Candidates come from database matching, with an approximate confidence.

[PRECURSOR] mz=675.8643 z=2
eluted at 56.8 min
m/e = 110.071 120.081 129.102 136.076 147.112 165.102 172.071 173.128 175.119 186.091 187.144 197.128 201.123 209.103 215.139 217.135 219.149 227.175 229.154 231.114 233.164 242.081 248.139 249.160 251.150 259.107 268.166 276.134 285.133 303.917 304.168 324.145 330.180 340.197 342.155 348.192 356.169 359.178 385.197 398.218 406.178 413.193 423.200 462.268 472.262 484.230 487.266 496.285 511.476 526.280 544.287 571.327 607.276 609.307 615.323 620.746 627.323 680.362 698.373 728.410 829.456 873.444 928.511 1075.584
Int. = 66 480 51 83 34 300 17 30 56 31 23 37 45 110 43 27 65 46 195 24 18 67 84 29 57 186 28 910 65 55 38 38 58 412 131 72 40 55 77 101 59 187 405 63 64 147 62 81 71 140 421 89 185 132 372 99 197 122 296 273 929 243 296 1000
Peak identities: [(340.197, "y3 +HAL"), (487.266, "y4 +F"), (544.287, "y5 +G"), (615.323, "y6 +A"), (728.410, "y7 +L"), (829.456, "y8 +T"), (928.511, "y9 +V"), (1075.584, "y10 +F"), (276.134, "b2 +FQ"), (423.200, "b3 +F"), (259.107, "b2-NH3"), (406.178, "b3-NH3"), (248.139, "a2"), (173.128, "int. VT-CO"), (187.144, "int. TL-CO"), (197.128, "int. TL-H2O"), (201.123, "int. VT"), (209.103, "int. HA"), (215.139, "int. TL"), (285.133, "int. FH"), (330.180, "int. FVT-H2O"), (342.155, "int. GFH"), (348.192, "int. FVT"), (356.169, "int. FHA"), (413.193, "int. AGFH"), (110.071, "Imm-H"), (120.081, "Imm-F")]
Sequence: FQFVTLAGFHAL (99%)
Mods: none
Elemental formula: C67H95N15O15
Monoisotopic mass: 1349.7132 Da
Explained intensity: 67%
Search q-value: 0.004
From protein: Isocitrate lyase (PPAR00522_LOCUS6381, A0A7S0YDB3)
Position in protein: 105-116
Neutral mass: 1349.714 Da

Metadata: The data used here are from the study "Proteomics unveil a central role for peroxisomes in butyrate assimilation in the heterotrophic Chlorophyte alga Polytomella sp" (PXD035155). Sample species: Polytomella sp. SAG 198.80. Sample details: strain: SAG 198.80; material: cells; medium: HAP medium with acetate (1 gC/L); time: exponential growth phase. The protein sample was treated with trypsin for digestion. MS instrument: Q Exactive HF.